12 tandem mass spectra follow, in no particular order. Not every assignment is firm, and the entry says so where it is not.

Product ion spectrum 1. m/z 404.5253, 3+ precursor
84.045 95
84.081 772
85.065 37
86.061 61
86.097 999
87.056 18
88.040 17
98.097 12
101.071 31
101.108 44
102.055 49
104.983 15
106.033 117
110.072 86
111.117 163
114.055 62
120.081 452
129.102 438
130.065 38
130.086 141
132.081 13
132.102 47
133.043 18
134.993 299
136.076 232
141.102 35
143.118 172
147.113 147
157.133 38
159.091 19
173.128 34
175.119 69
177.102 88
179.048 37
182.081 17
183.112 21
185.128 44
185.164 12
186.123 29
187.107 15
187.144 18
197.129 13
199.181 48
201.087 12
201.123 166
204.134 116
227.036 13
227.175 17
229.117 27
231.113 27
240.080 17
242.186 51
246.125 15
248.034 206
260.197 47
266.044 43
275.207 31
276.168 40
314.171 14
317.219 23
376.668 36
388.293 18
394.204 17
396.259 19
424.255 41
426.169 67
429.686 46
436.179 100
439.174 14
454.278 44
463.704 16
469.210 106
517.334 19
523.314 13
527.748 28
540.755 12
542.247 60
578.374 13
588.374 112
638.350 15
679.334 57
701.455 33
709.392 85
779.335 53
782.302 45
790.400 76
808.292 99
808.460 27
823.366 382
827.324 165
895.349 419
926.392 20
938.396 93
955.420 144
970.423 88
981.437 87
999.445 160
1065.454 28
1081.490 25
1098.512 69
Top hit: no peptide assigned

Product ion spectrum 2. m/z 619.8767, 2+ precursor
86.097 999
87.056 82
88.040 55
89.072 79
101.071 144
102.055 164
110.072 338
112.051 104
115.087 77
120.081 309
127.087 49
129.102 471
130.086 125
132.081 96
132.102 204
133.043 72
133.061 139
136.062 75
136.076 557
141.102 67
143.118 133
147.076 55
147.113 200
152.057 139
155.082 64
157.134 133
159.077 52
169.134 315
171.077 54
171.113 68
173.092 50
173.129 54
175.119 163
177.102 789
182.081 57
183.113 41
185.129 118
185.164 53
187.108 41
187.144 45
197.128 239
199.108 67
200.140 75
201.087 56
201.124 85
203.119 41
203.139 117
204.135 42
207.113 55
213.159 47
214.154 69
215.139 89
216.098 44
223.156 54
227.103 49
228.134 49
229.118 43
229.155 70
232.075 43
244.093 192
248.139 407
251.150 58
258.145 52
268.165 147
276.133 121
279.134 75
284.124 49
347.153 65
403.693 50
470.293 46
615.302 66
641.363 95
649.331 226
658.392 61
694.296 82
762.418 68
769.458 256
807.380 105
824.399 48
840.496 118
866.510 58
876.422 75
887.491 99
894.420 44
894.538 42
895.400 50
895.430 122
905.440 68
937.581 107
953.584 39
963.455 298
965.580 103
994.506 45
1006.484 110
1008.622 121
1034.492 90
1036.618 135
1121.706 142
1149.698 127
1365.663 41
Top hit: LREELKPVALA (0.65)
Matched peaks: 203.14 y2 +LA, 470.29 y5 +PVA, 641.36 b5, 769.46 b6 +K, 866.51 b7 +P, 965.58 b8 +V, 1036.62 b9 +A, 1149.70 b10 +L, 185.13 y2-H2O, 937.58 a8, 1008.62 a9, 1121.71 a10, 86.10 Imm-L/I, 102.06 Imm-E

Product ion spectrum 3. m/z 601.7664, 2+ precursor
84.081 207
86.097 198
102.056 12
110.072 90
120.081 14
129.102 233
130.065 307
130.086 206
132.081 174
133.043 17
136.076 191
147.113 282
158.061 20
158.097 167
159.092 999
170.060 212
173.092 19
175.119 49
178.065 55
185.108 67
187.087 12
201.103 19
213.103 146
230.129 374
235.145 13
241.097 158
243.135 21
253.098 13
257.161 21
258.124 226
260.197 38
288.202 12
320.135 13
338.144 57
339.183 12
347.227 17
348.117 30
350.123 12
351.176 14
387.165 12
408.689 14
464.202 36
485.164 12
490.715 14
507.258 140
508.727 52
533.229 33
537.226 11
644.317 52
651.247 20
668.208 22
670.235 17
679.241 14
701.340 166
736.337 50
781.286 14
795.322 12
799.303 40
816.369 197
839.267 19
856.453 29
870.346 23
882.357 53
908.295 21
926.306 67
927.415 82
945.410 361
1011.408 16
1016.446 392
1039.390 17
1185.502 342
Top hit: WAEDGHC[+57.0215]SIK (0.99)
Intensity explained: 61% | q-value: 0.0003 | Protein: ERO1-like protein beta (Ero1b, Q8R2E9) | Peptide ends: one end was not made by the enzyme
Matched peaks: 147.11 y1 +K, 260.20 y2 +I, 347.23 y3 +S, 507.26 y4 +C[+57.0215], 644.32 y5 +H, 701.34 y6 +G, 351.18 y6++, 816.37 y7 +D, 408.69 y7++, 945.41 y8 +E, 1016.45 y9 +A, 508.73 y9++, 258.12 b2 +WA, 387.17 b3 +E, 129.10 y1-H2O, 130.09 y1-NH3, 464.20 y8-H2O++, 230.13 a2, 84.08 Imm-K-NH3, 86.10 Imm-L/I, 102.06 Imm-E, 110.07 Imm-H, 133.04 Imm-C(cam), 159.09 Imm-W

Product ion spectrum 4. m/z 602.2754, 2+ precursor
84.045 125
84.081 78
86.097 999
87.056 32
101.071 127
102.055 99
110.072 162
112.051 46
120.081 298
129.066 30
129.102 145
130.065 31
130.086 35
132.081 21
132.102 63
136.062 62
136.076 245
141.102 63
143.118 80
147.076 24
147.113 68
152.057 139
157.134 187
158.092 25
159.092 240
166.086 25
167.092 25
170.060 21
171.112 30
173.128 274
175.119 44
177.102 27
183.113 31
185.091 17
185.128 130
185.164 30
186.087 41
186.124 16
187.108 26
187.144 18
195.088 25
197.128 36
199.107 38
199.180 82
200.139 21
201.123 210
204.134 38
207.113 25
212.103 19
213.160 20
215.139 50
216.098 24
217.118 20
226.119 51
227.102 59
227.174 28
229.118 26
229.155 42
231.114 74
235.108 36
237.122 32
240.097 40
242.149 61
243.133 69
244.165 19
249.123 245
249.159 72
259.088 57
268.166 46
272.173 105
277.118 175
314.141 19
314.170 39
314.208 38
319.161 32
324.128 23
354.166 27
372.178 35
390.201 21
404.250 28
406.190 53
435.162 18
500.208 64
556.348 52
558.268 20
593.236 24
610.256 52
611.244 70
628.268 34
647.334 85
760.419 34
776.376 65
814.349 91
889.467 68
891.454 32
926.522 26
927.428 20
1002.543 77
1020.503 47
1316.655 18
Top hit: EFLWQEGHSA (0.70)
Matched peaks: 314.14 y3 +HSA, 500.21 y5 +EG, 628.27 y6 +Q, 814.35 y7 +W, 927.43 y8 +L, 277.12 b2 +EF, 390.20 b3 +L, 610.26 y6-H2O, 611.24 y6-NH3, 558.27 b4-H2O, 102.06 a1, 249.12 a2, 324.13 EGH internal, 84.05 Imm-E-H2O, 86.10 Imm-L/I, 101.07 Imm-Q, 110.07 Imm-H, 120.08 Imm-F, 159.09 Imm-W

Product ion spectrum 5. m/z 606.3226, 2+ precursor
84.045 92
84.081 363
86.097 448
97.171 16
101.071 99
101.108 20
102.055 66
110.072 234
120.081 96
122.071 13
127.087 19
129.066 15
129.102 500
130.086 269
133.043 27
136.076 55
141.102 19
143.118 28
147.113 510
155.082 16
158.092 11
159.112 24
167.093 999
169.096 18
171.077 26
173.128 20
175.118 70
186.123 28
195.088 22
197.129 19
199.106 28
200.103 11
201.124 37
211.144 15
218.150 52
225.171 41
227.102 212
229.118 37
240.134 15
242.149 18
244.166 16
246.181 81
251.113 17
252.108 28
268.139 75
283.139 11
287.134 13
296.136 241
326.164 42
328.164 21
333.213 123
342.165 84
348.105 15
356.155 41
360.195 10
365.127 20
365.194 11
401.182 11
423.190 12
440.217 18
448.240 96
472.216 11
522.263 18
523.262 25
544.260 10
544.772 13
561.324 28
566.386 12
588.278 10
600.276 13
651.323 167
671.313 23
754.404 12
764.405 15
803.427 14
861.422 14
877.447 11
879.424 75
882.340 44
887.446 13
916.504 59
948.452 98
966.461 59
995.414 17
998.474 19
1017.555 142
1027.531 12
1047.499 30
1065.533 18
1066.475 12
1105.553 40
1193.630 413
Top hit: H[+57.0215]TLNQIDSVK (0.75); alternatively [+57.0215]-HTLNQIDSVK (0.10)
Protein: Alpha-2-HS-glycoprotein (AHSG, P12763)
Matched peaks, assuming the first: 147.11 y1 +K, 246.18 y2 +V, 333.21 y3 +S, 448.24 y4 +D, 561.32 y5 +I, 803.43 y7 +NQ, 916.50 y8 +L, 1017.56 y9 +T, 296.14 b2 +H[+57.0215]T, 523.26 b4 +LN, 651.32 b5 +Q, 326.16 b5++, 764.41 b6 +I, 879.42 b7 +D, 440.22 b7++, 966.46 b8 +S, 1065.53 b9 +V, 129.10 y1-H2O, 130.09 y1-NH3, 861.42 b7-H2O, 948.45 b8-H2O, 167.09 a1, 268.14 a2, 201.12 ID-CO internal, 229.12 ID internal, 242.15 QI internal, 84.05 Imm-Q-NH3, 84.08 Imm-K-NH3, 86.10 Imm-L/I, 101.07 Imm-Q, 101.11 Imm-K, 110.07 Imm-H

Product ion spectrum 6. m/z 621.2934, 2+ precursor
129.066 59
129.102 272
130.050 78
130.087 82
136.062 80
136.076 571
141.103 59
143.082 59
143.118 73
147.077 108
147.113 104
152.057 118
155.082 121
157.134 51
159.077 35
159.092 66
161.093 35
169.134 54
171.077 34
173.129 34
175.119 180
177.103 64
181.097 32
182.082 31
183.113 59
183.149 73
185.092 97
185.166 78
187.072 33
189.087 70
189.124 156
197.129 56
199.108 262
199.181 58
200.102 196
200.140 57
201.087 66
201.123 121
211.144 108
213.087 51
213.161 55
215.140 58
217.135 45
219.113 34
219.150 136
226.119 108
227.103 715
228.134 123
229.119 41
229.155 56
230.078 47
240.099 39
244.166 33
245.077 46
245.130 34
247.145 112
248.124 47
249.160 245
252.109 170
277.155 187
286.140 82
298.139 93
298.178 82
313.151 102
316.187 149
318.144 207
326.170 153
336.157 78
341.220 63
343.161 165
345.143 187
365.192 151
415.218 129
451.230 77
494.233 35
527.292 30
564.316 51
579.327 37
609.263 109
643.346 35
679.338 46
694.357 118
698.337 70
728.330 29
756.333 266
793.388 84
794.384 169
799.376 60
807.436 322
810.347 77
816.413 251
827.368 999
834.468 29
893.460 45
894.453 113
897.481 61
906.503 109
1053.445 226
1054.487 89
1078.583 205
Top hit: NHIEDFAPEVA (0.99)
Intensity explained: 18% | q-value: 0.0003 | Protein: Bifunctional glutamate/proline--tRNA ligase (Eprs1, Q8CGC7) | Peptide ends: one end was not made by the enzyme
Matched peaks: 189.12 y2 +VA, 415.22 y4 +PE, 252.11 b2 +NH, 365.19 b3 +I, 494.23 b4 +E, 609.26 b5 +D, 756.33 b6 +F, 827.37 b7 +A, 810.35 b7-NH3, 799.38 a7

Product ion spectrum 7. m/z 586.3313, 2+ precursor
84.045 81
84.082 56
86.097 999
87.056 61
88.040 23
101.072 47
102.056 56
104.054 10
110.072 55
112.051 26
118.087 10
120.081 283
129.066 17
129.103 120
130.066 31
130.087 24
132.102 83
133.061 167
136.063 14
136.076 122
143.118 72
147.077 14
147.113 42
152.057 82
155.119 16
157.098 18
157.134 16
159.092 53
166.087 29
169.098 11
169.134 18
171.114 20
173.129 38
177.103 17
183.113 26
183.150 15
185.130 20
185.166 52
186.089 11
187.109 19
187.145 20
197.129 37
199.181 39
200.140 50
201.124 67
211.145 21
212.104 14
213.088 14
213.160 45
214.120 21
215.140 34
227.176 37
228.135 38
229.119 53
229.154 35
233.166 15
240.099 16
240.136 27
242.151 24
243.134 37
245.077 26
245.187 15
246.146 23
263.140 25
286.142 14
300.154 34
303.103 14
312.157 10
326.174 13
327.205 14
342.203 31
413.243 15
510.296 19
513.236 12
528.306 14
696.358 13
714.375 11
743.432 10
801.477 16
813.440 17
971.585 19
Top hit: VLESVVADLLN (0.85)
Intensity explained: 45% | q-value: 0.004 | Protein: Intermembrane lipid transfer protein VPS13C (Vps13c, Q8BX70) | Peptide ends: one end was not made by the enzyme
Matched peaks: 133.06 y1 +N, 246.15 y2 +L, 743.43 y7, 213.16 b2 +VL, 342.20 b3 +E, 528.31 b5 +SV, 813.44 b8 +VAD, 228.14 y2-H2O, 229.12 y2-NH3, 510.30 b5-H2O, 185.17 a2, 286.14 VAD internal, 300.15 ADL internal, 413.24 ADLL internal, 84.05 Imm-E-H2O, 86.10 Imm-L/I, 87.06 Imm-N, 88.04 Imm-D, 102.06 Imm-E

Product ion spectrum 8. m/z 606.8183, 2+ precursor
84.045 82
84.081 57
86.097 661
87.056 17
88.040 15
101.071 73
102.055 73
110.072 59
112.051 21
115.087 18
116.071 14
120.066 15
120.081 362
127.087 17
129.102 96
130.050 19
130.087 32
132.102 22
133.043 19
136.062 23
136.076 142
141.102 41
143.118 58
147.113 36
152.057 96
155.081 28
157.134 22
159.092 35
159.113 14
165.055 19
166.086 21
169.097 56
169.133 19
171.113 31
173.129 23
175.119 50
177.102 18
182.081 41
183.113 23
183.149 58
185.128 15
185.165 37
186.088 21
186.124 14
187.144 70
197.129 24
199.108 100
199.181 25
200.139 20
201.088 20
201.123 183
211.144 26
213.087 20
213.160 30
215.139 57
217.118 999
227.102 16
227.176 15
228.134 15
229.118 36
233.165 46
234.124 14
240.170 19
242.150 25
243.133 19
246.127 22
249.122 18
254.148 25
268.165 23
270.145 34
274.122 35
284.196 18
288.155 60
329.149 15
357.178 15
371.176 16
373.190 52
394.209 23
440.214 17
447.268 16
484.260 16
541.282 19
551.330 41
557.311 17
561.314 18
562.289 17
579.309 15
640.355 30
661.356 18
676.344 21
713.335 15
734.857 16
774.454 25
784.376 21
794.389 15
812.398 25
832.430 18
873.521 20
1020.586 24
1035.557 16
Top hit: GDGPIC[+57.0215]LVLAPT (0.99)
Intensity explained: 42% | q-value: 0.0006 | Peptide ends: one end was not made by the enzyme
Matched peaks: 120.07 y1 +T, 217.12 y2 +P, 288.16 y3 +A, 440.21 b5, 713.34 b7 +C[+57.0215]L, 812.40 b8 +V, 102.06 y1-H2O, 199.11 y2-H2O, 270.15 y3-H2O, 794.39 b8-H2O, 268.17 GPI internal, 284.20 VLA internal, 371.18 PIC[+57.0215] internal, 373.19 C[+57.0215]LV internal, 484.26 PIC[+57.0215]L internal, 86.10 Imm-L/I, 88.04 Imm-D, 133.04 Imm-C(cam)

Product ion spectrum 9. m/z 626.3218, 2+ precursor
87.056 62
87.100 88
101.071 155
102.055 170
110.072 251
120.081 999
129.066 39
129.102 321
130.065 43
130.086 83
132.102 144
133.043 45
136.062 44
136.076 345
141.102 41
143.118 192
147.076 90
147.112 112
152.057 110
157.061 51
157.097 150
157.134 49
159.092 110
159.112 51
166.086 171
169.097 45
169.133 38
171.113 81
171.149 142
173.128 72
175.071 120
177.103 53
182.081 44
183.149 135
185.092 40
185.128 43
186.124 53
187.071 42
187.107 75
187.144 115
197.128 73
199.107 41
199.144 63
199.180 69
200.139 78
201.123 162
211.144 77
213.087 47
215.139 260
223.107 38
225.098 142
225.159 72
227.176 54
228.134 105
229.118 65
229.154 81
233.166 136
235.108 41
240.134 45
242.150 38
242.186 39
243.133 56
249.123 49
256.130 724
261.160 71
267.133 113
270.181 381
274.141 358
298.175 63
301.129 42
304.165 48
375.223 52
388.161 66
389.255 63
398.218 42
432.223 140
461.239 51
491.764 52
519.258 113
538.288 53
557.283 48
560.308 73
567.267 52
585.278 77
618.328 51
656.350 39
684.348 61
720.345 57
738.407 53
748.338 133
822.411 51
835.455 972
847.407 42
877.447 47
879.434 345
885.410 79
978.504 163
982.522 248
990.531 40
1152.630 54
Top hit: SSVVGGFVSHYL (0.99)
Intensity explained: 34% | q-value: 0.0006 | Protein: Unconventional myosin-VI (Myo6, Q64331) | Peptide ends: one end was not made by the enzyme
Matched peaks: 132.10 y1 +L, 432.22 y3 +HY, 519.26 y4 +S, 618.33 y5 +V, 822.41 y7 +GF, 879.43 y8 +G, 978.50 y9 +V, 175.07 b2 +SS, 274.14 b3 +V, 157.06 b2-H2O, 256.13 b3-H2O, 147.08 a2, 304.17 GFV internal, 388.16 SHY internal, 110.07 Imm-H, 120.08 Imm-F, 136.08 Imm-Y

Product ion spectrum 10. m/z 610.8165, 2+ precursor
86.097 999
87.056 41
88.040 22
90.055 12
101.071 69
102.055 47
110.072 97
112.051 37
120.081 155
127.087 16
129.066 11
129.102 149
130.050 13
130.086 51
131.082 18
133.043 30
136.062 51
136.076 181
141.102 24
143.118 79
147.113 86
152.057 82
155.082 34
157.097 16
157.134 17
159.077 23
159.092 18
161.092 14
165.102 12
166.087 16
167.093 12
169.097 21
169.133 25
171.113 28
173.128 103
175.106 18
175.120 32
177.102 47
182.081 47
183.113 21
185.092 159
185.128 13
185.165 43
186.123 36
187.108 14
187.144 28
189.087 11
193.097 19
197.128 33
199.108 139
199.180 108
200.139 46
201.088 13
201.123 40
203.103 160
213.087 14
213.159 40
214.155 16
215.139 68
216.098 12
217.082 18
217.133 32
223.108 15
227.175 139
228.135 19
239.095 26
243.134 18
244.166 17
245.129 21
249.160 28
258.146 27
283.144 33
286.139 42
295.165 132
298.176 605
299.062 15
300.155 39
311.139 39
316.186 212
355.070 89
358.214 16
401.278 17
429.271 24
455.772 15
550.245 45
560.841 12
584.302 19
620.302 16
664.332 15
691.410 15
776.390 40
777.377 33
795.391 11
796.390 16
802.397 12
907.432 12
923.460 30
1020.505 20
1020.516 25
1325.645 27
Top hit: SLPFGVQ[+0.9840]STQR (0.30); alternatively SLPFGVQSTQ[+0.9840]R (0.20)
Matched peaks, assuming the first: 175.12 y1 +R, 620.30 y5, 776.39 y7 +GV, 923.46 y8 +F, 1020.51 y9 +P, 201.12 b2 +SL, 298.18 b3 +P, 183.11 b2-H2O, 173.13 a2, 286.14 GVQ[+0.9840] internal, 358.21 LPF internal, 86.10 Imm-L/I, 101.07 Imm-Q, 120.08 Imm-F

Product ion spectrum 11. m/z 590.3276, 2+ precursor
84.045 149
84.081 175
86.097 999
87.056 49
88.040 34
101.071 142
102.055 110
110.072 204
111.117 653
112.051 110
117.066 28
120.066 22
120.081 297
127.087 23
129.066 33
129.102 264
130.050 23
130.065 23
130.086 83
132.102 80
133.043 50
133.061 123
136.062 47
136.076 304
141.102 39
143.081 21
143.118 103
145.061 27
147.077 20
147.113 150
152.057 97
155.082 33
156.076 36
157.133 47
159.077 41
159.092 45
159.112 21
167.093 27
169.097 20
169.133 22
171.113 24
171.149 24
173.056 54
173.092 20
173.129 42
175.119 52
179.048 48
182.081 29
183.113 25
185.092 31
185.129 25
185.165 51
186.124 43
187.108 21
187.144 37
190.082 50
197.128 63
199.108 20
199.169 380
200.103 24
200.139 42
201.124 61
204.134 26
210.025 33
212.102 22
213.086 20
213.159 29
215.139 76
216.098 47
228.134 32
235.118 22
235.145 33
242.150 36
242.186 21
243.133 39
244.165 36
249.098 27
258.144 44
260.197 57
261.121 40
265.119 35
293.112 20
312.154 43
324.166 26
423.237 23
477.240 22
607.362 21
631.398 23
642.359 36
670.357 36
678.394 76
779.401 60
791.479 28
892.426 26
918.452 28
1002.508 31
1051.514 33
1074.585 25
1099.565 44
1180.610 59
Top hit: VSHVLAALQAGN (0.90)
Intensity explained: 28% | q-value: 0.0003 | Protein: Talin-1 (Tln1, P26039) | Peptide ends: one end was not made by the enzyme
Matched peaks: 133.06 y1 +N, 190.08 y2 +G, 261.12 y3 +A, 187.11 b2 +VS, 324.17 b3 +H, 423.24 b4 +V, 607.36 b6 +LA, 678.39 b7 +A, 791.48 b8 +L, 173.06 y2-NH3, 169.10 b2-H2O, 159.11 a2, 84.05 Imm-Q-NH3, 86.10 Imm-L/I, 87.06 Imm-N, 101.07 Imm-Q, 110.07 Imm-H

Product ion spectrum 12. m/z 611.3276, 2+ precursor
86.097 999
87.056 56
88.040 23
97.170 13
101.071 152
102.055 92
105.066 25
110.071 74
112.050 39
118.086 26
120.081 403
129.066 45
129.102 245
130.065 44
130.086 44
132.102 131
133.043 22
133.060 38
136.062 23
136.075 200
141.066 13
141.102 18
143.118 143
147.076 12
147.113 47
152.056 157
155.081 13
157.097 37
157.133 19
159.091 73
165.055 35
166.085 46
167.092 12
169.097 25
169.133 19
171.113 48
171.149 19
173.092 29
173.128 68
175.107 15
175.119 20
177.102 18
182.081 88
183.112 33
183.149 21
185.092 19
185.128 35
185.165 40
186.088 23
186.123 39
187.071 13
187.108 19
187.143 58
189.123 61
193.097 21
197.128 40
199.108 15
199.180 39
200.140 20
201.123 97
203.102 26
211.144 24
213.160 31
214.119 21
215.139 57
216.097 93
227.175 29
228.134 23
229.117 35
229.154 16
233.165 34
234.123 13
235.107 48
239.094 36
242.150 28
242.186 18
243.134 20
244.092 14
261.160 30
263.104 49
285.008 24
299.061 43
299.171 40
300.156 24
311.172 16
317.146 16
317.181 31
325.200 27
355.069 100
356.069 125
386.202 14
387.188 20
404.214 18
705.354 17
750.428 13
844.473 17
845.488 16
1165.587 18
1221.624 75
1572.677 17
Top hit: TTNFAGILSQGL (0.90)
Intensity explained: 38% | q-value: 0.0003 | Protein: Poly [ADP-ribose] polymerase 1 (Parp1, P11103) | Peptide ends: one end was not made by the enzyme
Matched peaks: 132.10 y1 +L, 189.12 y2 +G, 317.18 y3 +Q, 404.21 y4 +S, 203.10 b2 +TT, 317.15 b3 +N, 705.35 b7, 171.11 y2-H2O, 299.17 y3-H2O, 300.16 y3-NH3, 386.20 y4-H2O, 387.19 y4-NH3, 185.09 b2-H2O, 175.11 a2, 242.15 AGI internal, 86.10 Imm-L/I, 87.06 Imm-N, 101.07 Imm-Q, 120.08 Imm-F

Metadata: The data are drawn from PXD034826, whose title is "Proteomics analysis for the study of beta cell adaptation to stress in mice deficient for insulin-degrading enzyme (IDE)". The sample was obtained from Mus musculus. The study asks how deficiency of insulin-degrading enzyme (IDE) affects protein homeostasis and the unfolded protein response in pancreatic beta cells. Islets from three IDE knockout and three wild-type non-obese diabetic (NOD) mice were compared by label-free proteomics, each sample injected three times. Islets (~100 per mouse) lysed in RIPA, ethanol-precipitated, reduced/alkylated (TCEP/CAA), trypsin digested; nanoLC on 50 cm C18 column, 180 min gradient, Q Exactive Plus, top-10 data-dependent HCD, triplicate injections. Digestion was done with trypsin. Fragment peaks have been charge-reduced to 1+ wherever their charge could be determined.